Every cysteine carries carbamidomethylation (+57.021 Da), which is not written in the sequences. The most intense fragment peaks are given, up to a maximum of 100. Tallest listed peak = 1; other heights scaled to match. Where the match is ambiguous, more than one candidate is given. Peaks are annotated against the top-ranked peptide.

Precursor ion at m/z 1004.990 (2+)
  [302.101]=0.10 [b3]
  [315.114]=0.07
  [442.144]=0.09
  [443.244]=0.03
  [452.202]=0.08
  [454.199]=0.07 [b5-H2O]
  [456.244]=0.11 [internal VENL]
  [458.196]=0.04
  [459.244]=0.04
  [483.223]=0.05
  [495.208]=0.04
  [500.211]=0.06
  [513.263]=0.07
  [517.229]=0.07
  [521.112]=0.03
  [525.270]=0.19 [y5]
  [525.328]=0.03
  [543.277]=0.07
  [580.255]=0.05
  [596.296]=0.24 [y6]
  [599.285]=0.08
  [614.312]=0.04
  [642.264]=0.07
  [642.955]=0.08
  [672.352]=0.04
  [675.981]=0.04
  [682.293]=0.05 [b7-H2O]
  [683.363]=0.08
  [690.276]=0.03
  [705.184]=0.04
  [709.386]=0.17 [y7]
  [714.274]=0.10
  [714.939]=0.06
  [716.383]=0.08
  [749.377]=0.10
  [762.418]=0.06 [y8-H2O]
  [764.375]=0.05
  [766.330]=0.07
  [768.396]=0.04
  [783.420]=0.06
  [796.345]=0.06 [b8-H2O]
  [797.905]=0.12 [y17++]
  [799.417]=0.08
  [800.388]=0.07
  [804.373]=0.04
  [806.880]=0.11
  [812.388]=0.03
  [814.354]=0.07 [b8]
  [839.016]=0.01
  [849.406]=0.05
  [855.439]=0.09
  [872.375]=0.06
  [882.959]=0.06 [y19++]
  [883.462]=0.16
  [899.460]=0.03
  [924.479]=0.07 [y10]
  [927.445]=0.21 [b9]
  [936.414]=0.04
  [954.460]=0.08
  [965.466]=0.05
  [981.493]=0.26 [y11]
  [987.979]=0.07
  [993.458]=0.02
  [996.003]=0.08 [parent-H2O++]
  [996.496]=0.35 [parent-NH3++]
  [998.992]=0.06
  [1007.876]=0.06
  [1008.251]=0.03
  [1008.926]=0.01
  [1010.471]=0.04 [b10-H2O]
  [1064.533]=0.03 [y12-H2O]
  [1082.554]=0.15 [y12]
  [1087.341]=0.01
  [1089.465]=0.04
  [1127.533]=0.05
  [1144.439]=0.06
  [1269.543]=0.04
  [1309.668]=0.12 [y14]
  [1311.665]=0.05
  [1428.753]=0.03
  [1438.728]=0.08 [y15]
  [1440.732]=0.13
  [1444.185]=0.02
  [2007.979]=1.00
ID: EDGIGVENLTGSGAIAGAYSK
Est. probability: 99%
Not ruled out: none in contention
Formula: C85H137N23O33; Theoretical neutral mass: 2007.9749 Da; Matched intensity: 38%; Measured neutral mass: 2007.965 Da

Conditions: This sample is of Arabidopsis thaliana origin. Digestion of the proteins employed trypsin. Instrument = timsTOF Pro 2.